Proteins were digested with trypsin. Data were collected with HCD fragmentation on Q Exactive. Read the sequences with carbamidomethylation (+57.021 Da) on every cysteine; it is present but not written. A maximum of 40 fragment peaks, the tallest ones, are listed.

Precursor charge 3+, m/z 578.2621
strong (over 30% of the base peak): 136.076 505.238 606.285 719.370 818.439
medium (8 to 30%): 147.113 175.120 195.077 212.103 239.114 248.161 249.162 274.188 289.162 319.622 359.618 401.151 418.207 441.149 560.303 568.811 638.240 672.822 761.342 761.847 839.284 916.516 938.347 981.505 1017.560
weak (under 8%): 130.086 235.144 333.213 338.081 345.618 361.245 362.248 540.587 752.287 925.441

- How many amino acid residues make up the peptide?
  Residue count: 14.

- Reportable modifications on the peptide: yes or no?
  None.

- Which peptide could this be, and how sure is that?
  NPCQDHYVLTSENR
Reliability: almost certain

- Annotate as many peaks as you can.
  - immonium Y, 136.08
- y1, 175.12
- b2-NH3, 195.08
- b2, 212.10
- y2, 289.16
- y3, 418.21
- y4, 505.24
- y5, 606.29
- internal-PCQDH, 638.24
- y6, 719.37
- b6, 752.29
- y12^2, 761.34
- y12^2 iso1, 761.85
- y7, 818.44
- y8, 981.51

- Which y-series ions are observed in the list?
  y1, y2, y3, y4, y5, y6, y7, y8 and y12.

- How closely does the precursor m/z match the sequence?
  Theoretical m/z 578.2618; mass error +0.6 ppm.